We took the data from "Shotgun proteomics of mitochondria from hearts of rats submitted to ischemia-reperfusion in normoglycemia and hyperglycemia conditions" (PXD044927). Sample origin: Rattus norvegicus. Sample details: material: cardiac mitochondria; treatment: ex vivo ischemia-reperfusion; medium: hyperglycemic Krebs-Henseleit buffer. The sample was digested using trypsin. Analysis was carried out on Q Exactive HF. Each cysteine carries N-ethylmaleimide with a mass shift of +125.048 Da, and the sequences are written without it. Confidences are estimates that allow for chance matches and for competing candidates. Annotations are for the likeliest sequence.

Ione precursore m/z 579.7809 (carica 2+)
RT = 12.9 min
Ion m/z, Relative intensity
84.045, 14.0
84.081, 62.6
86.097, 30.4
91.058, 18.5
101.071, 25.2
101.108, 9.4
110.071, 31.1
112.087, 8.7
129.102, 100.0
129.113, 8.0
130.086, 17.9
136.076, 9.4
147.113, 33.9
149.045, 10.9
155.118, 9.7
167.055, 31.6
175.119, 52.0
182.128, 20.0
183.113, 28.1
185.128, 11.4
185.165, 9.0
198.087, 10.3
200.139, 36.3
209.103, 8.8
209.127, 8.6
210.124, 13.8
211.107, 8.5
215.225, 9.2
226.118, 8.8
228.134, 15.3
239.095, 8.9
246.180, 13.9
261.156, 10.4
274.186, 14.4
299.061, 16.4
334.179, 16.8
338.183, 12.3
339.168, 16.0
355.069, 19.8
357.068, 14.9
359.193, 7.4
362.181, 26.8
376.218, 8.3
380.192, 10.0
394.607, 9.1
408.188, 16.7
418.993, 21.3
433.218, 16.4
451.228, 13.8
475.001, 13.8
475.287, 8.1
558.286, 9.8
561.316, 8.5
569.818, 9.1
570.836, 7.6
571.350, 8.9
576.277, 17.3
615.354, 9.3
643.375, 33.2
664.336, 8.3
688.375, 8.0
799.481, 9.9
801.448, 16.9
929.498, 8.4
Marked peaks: 84.045 imm E-H2O; 84.081 imm K-NH3; 101.108 a1; 129.102 y1-H2O; 130.086 y1-NH3; 147.113 y1; 226.118 b2-NH3; 261.156 y2; 576.277 y4
Possible identities:
* KNNPEPW(diox)NK, 40%